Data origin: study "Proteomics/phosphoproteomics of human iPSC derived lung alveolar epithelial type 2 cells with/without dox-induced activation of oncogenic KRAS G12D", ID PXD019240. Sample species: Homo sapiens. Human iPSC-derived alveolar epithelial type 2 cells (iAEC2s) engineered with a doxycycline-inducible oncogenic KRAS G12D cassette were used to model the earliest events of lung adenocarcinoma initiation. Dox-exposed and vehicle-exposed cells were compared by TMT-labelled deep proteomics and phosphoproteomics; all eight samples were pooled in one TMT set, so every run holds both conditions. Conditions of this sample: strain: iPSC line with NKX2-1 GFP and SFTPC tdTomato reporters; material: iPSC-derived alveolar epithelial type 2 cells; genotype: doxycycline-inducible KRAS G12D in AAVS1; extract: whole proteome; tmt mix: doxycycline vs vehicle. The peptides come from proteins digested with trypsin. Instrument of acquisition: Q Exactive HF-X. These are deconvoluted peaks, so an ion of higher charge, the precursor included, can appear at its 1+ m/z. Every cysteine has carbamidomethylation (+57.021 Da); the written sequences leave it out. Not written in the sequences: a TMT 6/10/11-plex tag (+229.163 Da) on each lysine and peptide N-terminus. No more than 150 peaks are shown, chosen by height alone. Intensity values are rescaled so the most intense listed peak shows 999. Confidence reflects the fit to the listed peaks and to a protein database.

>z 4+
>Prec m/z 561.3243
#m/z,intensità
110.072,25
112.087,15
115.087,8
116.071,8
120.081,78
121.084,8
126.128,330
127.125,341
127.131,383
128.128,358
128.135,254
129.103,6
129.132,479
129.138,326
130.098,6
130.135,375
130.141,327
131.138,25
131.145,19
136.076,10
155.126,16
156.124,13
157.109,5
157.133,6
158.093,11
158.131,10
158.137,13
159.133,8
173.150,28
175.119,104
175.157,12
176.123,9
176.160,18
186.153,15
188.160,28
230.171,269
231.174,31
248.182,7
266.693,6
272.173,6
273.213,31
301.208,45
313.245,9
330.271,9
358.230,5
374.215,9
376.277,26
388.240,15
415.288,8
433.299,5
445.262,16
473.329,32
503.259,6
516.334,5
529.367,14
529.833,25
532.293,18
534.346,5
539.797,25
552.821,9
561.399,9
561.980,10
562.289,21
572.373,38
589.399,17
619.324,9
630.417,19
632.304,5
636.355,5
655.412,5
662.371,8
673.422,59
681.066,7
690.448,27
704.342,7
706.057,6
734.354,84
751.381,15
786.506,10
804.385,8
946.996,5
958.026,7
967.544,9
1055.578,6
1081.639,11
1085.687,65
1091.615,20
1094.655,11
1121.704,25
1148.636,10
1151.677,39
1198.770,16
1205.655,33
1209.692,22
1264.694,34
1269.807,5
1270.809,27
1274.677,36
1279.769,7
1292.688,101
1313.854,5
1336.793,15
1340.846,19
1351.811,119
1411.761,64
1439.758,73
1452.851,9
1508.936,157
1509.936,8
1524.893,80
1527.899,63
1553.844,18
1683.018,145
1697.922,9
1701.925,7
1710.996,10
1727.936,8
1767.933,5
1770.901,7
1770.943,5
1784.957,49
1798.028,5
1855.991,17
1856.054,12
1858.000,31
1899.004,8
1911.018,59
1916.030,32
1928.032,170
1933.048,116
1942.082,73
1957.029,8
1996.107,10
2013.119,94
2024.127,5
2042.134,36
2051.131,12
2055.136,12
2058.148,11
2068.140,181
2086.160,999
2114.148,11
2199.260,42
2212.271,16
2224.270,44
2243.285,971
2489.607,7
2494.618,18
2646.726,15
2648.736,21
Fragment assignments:
175.12: y1 +R
266.69: y2++ +K
589.40: y3 +G
690.45: y4 +T
1094.66: y8
1151.68: y9 +G
1508.94: y10 +K
1711.00: y12 +SD
1798.03: y13 +S
1942.08: y15 +SG
301.21: b1 +A
388.24: b2 +S
445.26: b3 +G
532.29: b4 +S
619.32: b5 +S
734.35: b6 +D
1091.62: b7 +K
1148.64: b8 +G
1205.66: b9 +G
1292.69: b10 +S
1439.76: b11 +F
157.11: y1-H2O
158.09: y1-NH3
572.37: y3-NH3
673.42: y4-NH3
786.51: y5-NH3
1274.68: b10-H2O
2051.13: b15-NH3
273.21: a1
1264.69: a10
1411.76: a11
516.33: int(TGK)
112.09: Imm-R-NH3
120.08: Imm-F
230.17: whole tag
126.13: tag reporter
127.13: tag reporter
127.13: tag reporter
128.13: tag reporter
128.14: tag reporter
129.13: tag reporter
129.14: tag reporter
130.14: tag reporter
130.14: tag reporter
131.14: tag reporter
131.15: tag reporter
121.08: Imm-F isotope
176.12: y1 isotope
231.17: whole tag isotope
1509.94: y10 isotope
Ranked matches:
1. ASGSSDKGGSFLTGKR [99%]
Modifications: only the fixed ones
Elemental formula: C88[13C]12H167N24[15N]3O30
Error: -0.2 ppm
Share of listed intensity explained: 53%
Cleavages seen: 15 of 15
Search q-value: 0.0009
From protein: WD repeat-containing protein 7 (WDR7, Q9Y4E6)
Protein positions: 723-738
Precursor neutral mass: 2241.268 Da
Stretches of unproven order: none